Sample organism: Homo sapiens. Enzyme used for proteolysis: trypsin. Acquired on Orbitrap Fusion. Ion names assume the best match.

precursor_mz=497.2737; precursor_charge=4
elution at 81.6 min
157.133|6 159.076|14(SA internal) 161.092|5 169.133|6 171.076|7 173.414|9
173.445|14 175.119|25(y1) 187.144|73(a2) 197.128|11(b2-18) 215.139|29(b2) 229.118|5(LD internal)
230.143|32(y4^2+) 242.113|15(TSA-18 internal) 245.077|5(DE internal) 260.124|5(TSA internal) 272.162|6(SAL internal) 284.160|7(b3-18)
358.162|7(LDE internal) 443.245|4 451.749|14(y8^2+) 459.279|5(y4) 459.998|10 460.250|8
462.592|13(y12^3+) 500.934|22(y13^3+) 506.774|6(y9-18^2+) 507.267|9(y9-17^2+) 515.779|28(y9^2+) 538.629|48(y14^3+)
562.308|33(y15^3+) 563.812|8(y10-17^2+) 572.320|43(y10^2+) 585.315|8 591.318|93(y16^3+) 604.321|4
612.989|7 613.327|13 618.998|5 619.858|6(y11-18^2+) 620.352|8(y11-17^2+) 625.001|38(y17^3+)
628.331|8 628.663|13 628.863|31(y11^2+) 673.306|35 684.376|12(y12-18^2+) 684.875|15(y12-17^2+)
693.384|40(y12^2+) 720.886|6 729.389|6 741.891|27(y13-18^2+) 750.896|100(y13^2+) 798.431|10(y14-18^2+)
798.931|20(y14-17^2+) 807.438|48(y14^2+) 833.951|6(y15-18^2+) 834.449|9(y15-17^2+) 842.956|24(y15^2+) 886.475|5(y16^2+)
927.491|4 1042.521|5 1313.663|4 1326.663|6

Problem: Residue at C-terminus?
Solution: R, that is, arginine.

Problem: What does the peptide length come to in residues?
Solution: The peptide has 18 residues.

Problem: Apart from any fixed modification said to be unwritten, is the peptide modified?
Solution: Modifications to report: none.

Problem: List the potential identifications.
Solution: LTSALDELLQATRDAGRR, probability 0.99

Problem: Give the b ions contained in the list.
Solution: b2.